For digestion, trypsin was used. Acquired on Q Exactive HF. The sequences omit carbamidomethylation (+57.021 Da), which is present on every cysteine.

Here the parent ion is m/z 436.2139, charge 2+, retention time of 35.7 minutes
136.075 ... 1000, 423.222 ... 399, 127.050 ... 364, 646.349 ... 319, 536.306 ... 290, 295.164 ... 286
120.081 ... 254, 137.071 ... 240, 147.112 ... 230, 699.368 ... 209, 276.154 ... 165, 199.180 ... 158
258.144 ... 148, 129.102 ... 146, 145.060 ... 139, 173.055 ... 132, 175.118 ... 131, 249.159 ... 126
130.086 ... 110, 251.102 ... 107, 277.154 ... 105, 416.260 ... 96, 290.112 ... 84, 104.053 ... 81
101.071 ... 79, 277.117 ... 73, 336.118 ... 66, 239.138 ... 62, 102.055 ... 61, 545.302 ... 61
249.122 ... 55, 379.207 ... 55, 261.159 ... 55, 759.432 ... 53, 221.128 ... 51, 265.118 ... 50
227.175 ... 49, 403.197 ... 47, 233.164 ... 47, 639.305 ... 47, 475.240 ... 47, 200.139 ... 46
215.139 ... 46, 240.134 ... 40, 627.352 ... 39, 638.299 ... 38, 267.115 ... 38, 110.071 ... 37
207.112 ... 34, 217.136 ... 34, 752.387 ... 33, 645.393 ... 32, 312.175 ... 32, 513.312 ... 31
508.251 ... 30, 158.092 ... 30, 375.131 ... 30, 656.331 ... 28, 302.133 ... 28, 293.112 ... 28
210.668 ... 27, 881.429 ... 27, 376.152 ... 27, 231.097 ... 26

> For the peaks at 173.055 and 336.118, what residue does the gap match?
The spacing comes out at 163.063. That corresponds to tyrosine (Y), residue mass 163.063.

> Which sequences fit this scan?
GDYLFEK, confident, 98%

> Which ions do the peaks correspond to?
102.055 is immonium E, 120.081 is immonium F, 129.102 is y1-H2O+, 130.086 is y1-NH3+, 136.075 is immonium Y, 145.060 is a2+, 147.112 is y1+, 173.055 is b2+, 233.164 is LF-CO internal, 249.122 is FE-CO internal, 249.159 is YL-CO internal, 258.144 is y2-H2O+, 261.159 is LF internal, 276.154 is y2+, 277.117 is FE internal, 277.154 is YL internal, 336.118 is b3+, 423.222 is y3+, 536.306 is y4+, 699.368 is y5+

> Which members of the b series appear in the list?
b2 and b3.

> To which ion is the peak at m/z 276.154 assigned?
At m/z 276.154 the ion is y2+, which denotes the last 2 residues (EK), charge 1+.

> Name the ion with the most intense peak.
The peak at m/z 136.075 is assigned to immonium Y, which represents the immonium ion of tyrosine.

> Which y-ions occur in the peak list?
y1, y2, y3, y4 and y5.